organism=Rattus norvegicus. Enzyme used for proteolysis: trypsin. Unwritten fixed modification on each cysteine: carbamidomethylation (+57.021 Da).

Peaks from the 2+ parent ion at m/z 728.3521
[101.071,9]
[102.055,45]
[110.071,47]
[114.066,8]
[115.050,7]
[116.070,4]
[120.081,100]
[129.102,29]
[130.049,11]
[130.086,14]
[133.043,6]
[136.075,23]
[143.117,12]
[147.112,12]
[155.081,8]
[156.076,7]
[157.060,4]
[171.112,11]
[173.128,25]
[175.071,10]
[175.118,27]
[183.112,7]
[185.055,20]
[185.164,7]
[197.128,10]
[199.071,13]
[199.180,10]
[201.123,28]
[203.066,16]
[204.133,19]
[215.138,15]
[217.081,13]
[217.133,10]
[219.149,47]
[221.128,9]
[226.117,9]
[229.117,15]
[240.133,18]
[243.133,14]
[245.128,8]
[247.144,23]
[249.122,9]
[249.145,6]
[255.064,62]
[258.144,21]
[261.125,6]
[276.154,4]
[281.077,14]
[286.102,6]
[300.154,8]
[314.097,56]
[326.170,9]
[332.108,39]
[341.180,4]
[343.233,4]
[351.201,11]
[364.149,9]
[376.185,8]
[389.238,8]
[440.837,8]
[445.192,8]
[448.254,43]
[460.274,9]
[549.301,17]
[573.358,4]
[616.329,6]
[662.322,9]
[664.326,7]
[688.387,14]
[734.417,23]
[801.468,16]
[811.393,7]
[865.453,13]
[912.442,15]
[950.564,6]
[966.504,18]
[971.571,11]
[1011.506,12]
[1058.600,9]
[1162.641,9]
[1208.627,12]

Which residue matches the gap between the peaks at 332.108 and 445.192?
Observed difference: 113.084. Matching residue: leucine or isoleucine (L/I). Residue mass: 113.084.

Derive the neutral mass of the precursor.
Applying (m/z − 1.00728) × 2 yields 1454.690 Da.

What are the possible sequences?
DSELVTFDTPFGK - 99%

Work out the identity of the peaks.
147.112 y1, 204.133 y2, 351.201 y3, 448.254 y4, 549.301 y5, 664.326 y6, 811.393 y7, 912.442 y8, 1011.506 y9, 203.066 b2, 332.108 b3, 445.192 b4, 129.102 y1-H2O, 130.086 y1-NH3, 662.322 y12-NH3(2+), 185.055 b2-H2O, 314.097 b3-H2O, 175.071 a2, 364.149 int TFD, 102.055 immonium E, 120.081 immonium F

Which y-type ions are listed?
y1, y2, y3, y4, y5, y6, y7, y8 and y9.

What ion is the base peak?
That peak, m/z 120.081, is immonium F: the immonium ion of phenylalanine.